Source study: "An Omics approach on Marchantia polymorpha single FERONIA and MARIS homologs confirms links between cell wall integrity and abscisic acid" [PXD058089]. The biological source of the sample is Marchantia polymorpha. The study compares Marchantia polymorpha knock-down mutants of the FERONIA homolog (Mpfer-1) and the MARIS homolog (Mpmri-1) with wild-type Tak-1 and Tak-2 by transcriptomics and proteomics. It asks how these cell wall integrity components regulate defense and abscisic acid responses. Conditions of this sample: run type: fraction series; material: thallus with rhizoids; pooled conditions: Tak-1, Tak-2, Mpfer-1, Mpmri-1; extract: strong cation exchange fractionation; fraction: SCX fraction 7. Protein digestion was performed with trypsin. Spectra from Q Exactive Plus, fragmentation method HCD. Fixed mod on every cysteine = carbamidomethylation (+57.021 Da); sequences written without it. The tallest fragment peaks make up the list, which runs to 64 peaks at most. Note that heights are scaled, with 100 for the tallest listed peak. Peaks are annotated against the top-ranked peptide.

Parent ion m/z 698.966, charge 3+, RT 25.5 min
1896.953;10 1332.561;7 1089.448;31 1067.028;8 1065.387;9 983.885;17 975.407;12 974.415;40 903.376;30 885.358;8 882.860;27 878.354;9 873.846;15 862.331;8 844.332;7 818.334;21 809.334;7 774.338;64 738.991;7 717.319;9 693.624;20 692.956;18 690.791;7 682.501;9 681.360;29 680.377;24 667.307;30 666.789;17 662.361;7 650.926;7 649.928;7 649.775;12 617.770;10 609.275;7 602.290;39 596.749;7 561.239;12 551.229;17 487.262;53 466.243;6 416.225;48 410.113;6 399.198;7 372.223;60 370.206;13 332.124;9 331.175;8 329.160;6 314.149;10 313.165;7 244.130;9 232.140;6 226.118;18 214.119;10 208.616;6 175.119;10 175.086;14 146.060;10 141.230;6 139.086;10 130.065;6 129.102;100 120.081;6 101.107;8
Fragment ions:
774.338	y8
487.262	y5
416.225	y4
974.415	y10
602.290	y6
1089.448	y11
903.376	y9
882.860	y17^2
818.334	y16^2
692.956	precursor-18^3
666.789	y13^2
983.885	y18^2
873.846	y17-18^2
561.239	b9^2
175.119	y1
314.149	b2-17
878.354	b7
717.319	y7
332.124	internal W[+15.9949]E
244.130	y5^2
101.107	a1
885.358	y9-18
331.175	b2
313.165	b2-18
1332.561	y13
609.275	y12^2
596.749	b10^2
809.334	y16-18^2
399.198	y4-17
232.140	y2
208.616	y4^2
Putative IDs:
* KW[+15.9949]ESTDDKDAEGDDAPSGR 0.90
Formula: C84H127N25O38
Calculated monoisotopic mass: 2093.8774 Da
Cleavages seen: 15 of 18
Source protein: Small ribosomal subunit protein uS5c (AXG93_4346s1010, A0A176WU79)
Residues: 110-128
Organism: Marchantia polymorpha
Stretches of unproven order: S4-D6, P16-S17